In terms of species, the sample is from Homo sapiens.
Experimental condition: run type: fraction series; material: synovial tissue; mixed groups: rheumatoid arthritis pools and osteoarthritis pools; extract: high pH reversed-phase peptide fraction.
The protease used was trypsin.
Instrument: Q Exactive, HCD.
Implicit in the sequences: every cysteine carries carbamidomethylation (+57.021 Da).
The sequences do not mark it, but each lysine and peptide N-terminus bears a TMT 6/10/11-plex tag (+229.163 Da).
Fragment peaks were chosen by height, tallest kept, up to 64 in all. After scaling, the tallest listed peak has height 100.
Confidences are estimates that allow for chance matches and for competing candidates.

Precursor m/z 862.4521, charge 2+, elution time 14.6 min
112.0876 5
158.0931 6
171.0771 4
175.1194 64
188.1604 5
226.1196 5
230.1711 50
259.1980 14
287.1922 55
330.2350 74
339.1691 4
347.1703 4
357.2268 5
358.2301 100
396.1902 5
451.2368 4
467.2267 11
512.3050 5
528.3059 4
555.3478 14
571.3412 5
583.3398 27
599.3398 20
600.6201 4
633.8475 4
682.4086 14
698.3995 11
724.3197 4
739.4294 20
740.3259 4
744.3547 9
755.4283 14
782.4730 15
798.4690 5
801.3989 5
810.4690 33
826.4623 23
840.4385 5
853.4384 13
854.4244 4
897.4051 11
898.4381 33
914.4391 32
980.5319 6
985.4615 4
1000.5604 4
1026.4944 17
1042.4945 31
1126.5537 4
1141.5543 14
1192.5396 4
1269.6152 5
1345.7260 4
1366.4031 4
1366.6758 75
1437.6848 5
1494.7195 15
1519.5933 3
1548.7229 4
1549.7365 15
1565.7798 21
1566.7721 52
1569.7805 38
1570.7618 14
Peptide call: GAPGAVGAP(+15.99)GPAGATGDR
Confidence in the match: 0.75
Competing matches: none
Ions assigned:
112.09  R-NH3 immonium
158.09  y1-NH3+
171.08  P(+15.99)G internal
175.12  y1+
226.12  APG internal
230.17  cleaved tag
259.20  a1+
287.19  b1+
330.24  a2+
339.17  AP(+15.99)GP internal
347.17  y3+
358.23  b2+
396.19  P(+15.99)GPAG internal
467.23  P(+15.99)GPAGA internal
512.31  b4+
555.35  a5+
583.34  b5+
682.41  b6+
739.43  b7+
744.35  y8+
782.47  a8+
801.40  y9+
810.47  b8+
853.44  parent-H2O++
897.41  y10-NH3+
914.44  y10+
980.53  b10+
985.46  y11+
1042.49  y12+
1141.55  y13+
1269.62  y15+
1366.68  y16+